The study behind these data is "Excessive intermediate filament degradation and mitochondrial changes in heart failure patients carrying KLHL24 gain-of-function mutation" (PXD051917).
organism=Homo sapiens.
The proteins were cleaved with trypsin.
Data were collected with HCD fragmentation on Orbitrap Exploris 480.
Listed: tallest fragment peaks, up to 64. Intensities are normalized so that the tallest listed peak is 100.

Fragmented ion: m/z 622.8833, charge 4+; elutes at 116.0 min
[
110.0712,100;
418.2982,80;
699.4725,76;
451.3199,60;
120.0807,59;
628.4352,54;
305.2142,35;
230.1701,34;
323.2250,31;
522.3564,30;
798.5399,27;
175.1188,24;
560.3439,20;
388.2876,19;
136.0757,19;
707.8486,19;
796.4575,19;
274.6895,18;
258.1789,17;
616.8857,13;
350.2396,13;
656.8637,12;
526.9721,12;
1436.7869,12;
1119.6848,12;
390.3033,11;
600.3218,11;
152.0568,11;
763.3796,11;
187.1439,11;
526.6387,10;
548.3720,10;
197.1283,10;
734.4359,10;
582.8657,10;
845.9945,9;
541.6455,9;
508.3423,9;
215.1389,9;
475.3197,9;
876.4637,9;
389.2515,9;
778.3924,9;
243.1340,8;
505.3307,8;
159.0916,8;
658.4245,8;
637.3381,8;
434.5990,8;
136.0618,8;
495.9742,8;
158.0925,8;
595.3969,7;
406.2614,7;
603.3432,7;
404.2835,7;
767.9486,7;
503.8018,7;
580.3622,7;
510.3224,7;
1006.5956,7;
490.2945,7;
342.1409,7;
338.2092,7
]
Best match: [TMTpro]-LPLAVVGSNTIIEVNGK[TMTpro]R
Estimated confidence: 99%
Formula: C99[13C]14H196N26[15N]4O31; Precursor mass error: +0.3 ppm; Matched intensity: 36%; Species: Homo sapiens; Observed mass: 2487.504 Da; Stretches of unproven order: P2-L3, S8-T10, E13-K17
Annotation:
158.0925,y1-NH3
175.1188,y1
305.2142,tag ion
390.3033,a1
418.2982,b1
503.8018,y6++
560.3439,y7++
616.8857,y8++
628.4352,b3
699.4725,b4
767.9486,y11++
796.4575,y12++
798.5399,b5
845.9945,y13++
1006.5956,y6
1119.6848,y7